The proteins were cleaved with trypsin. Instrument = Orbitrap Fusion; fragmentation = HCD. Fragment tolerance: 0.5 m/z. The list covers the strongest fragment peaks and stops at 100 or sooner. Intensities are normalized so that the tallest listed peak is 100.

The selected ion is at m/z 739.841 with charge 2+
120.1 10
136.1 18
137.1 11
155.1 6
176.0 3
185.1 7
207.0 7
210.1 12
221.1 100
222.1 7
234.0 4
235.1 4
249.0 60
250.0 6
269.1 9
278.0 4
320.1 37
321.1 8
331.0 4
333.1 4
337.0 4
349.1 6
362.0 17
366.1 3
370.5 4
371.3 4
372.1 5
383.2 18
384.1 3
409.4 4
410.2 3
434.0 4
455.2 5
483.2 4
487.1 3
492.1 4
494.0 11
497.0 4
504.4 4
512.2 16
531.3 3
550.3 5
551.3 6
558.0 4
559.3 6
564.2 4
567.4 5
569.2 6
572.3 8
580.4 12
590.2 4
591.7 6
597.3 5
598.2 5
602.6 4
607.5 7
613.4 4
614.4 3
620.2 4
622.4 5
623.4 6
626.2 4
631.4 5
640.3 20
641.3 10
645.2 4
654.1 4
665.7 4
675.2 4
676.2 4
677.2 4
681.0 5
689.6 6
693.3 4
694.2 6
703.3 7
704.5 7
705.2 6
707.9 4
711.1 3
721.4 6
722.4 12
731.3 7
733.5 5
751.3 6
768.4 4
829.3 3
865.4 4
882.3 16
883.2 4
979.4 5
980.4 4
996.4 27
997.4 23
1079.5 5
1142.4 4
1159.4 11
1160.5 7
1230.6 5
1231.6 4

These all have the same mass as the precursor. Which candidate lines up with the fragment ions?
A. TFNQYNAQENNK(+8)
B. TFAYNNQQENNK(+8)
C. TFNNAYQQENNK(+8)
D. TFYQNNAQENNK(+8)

Answer B: TFAYNNQQENNK(+8). Matched b and y ions: 12 for A, 17 for B, 11 for C and 11 for D.

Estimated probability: 0.99
Fragment annotation:
imm. F	120.1
imm. Y	136.1
y1	155.1
a2	221.1
b2	249.0
y2	269.1
b3	320.1
y3-17	366.1
y3	383.2
y3 13C	384.1
a4	455.2
b4	483.2
y4	512.2
a5	569.2
y9(2+)	580.4
b5	597.3
y5	640.3
y5 13C	641.3
b6-17	694.2
y6-17	751.3
y6	768.4
y7	882.3
y7 13C	883.2
y8-17	979.4
y8-17 13C	980.4
y8	996.4
y9	1159.4
y9 13C	1160.5
y10	1230.6
y10 13C	1231.6